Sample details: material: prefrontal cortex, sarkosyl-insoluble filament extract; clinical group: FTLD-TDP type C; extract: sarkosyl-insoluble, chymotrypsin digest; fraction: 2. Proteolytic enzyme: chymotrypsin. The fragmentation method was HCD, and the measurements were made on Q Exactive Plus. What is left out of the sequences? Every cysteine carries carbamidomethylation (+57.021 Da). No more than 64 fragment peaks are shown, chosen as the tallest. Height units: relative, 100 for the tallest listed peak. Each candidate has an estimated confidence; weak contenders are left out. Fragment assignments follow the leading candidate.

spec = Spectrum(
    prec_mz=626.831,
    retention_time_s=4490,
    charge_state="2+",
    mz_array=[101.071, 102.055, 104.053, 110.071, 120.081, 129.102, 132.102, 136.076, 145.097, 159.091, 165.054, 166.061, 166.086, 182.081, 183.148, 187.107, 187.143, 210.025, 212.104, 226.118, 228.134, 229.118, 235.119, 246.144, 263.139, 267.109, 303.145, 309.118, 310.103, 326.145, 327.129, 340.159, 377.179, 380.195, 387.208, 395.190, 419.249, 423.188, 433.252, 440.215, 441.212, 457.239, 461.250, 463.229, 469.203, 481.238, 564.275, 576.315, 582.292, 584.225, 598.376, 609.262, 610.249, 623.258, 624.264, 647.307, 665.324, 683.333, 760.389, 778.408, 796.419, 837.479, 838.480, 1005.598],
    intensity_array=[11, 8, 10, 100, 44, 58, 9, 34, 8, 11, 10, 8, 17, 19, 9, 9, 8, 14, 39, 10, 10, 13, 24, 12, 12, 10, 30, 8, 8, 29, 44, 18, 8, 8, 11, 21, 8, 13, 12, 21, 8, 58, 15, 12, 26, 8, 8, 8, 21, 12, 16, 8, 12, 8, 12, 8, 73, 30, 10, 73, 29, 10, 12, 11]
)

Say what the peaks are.
E immonium at 102.06 | H immonium at 110.07 | y1 at 132.10 | int. PN at 212.10 | y2-H2O at 228.13 | y2-NH3 at 229.12 | y2 at 246.14 | int. HE at 267.11 | int. PNN at 326.15 | b3 at 340.16 | int. HEL at 380.20 | y4-NH3 at 440.22 | a4 at 441.21 | y4 at 457.24 | b4 at 469.20 | int. THEL at 481.24 | b5-H2O at 564.28 | b5 at 582.29 | b6-H2O at 665.32 | b6 at 683.33 | b7-H2O at 778.41 | b7 at 796.42

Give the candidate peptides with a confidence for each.
1. TTHELTIPNNL: 99%

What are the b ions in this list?
b3, b4, b5, b6 and b7.

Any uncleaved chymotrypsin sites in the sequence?
1 in total, after L5.

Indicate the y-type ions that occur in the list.
y1, y2 and y4.